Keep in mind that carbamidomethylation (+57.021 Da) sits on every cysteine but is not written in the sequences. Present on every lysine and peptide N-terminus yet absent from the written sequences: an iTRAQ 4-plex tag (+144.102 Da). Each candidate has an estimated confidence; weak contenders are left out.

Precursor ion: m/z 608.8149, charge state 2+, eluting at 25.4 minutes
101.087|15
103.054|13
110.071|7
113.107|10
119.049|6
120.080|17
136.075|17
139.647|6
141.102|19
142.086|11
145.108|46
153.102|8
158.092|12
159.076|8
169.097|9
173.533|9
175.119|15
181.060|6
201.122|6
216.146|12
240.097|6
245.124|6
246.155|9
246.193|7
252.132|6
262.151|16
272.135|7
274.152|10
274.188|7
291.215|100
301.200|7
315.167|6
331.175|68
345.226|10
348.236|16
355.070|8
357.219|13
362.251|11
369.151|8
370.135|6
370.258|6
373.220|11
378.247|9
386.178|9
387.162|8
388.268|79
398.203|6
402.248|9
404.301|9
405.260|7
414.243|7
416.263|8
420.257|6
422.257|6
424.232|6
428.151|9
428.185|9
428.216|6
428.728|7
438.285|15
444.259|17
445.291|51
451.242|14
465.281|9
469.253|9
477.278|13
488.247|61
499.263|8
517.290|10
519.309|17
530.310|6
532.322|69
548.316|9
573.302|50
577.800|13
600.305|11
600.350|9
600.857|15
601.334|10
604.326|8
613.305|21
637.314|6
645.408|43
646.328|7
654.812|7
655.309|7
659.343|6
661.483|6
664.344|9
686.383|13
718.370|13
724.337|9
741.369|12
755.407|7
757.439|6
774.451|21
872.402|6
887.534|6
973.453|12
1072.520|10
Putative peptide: VTMQNLND[-18.0106]R
Reliability: weak
Measured neutral mass: 1215.615 Da
Ions assigned:
145.11 whole tag
613.31 y5
175.12 y1
718.37 b5
741.37 y6
973.45 y8
158.09 y1-NH3
600.31 precursor-NH3(2+)
345.23 b2
724.34 y6-NH3
386.18 y3
604.33 b4
369.15 y3-NH3
499.26 y4
272.14 y2
872.40 y7

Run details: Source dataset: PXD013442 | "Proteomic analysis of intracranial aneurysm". In terms of species, the sample is from Homo sapiens. Sample conditions: material: brain vessel tissue; groups in itraq mix: control and three intracranial aneurysm subgroups (pooled). Proteins were digested with trypsin. The instrument in this experiment was LTQ Orbitrap; ions were fragmented by HCD.